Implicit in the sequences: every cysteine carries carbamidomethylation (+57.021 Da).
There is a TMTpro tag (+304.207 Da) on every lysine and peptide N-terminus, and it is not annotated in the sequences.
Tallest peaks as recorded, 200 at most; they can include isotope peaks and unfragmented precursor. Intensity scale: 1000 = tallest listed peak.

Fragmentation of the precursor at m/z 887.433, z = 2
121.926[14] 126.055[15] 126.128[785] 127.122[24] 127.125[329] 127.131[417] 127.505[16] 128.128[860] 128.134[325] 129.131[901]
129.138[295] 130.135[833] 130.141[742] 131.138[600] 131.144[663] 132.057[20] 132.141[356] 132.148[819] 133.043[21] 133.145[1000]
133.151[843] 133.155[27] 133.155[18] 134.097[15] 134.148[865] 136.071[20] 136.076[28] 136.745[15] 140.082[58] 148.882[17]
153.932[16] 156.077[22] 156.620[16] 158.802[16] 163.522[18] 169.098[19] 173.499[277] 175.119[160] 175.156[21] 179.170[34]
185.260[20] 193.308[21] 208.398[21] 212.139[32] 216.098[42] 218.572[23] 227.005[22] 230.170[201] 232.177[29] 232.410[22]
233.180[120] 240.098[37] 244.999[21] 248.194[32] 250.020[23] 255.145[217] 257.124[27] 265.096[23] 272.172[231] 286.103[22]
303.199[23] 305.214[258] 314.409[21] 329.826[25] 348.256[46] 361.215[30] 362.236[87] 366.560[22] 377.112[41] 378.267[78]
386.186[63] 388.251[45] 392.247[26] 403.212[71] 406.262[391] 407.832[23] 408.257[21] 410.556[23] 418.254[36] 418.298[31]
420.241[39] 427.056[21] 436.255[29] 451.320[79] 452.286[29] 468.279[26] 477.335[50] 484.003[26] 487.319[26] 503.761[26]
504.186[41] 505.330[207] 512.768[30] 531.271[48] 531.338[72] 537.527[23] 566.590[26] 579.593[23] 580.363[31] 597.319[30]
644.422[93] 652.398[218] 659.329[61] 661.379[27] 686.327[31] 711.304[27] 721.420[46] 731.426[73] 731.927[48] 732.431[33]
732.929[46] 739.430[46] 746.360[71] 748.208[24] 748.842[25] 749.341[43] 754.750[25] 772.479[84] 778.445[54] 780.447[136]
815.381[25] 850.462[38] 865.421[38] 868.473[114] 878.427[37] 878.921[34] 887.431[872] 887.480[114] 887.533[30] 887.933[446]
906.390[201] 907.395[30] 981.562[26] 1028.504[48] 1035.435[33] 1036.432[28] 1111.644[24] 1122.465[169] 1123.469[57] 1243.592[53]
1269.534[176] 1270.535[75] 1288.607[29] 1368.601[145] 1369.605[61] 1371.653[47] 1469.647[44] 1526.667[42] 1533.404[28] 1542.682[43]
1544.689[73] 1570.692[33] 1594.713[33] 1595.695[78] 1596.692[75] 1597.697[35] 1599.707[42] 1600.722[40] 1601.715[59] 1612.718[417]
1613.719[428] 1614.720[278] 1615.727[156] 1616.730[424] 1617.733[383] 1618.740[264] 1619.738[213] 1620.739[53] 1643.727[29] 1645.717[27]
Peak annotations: tag reporter 126.13; tag reporter 127.12; tag reporter 127.13; tag reporter 127.13; tag reporter 128.13; tag reporter 128.13; tag reporter 129.13; tag reporter 129.14; tag reporter 130.14; tag reporter 130.14; tag reporter 131.14; tag reporter 131.14; tag reporter 132.14; tag reporter 132.15; imm(C(cam)) 133.04; tag reporter 133.15; tag reporter 133.15; tag reporter 133.16; tag reporter 133.16; tag reporter 134.15; y1 175.12; internal SQ 216.10; y2-17 255.15; internal QQ 257.12; y2 272.17; intact tag 305.21; internal SEC 377.11; a1 378.27; y3-17 386.19; y3 403.21; b1 406.26; a2 477.34; b2-18 487.32; internal CSQQ 504.19; b2 505.33; y4 531.27; b3 652.40; y5 659.33; b4-18 721.42; b4 739.43; y6 746.36; b5-18 850.46; b5 868.47; prec-18^2+ 878.43; prec^2+ 887.43; prec^2+ iso1 887.93; y7 906.39; y7 iso1 907.40; b6 1028.50; y8 1035.44; y8 iso1 1036.43; y9 1122.47; y9 iso1 1123.47; b8 1243.59; y10 1269.53; y10 iso1 1270.54; y11 1368.60; y11 iso1 1369.61; b9 1371.65
Proposed peptide: TVFSECSQQMPR (confidence 0.99)
Elemental formula: C68[13C]7H121N19[15N]2O24S2 | Calculated monoisotopic mass: 1772.8510 Da | Explained intensity: 70% | Bonds covered: 11 of 11 | Protein: Long-chain-fatty-acid--CoA ligase ACSBG1 (Acsbg1, A0ABK0L839) | Protein positions: 33-44 | Species: Rattus norvegicus

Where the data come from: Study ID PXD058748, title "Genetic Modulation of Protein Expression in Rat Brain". The sample was obtained from Rattus norvegicus. The enzyme used for digestion was trypsin. Instrument = Orbitrap Fusion; fragmentation = HCD.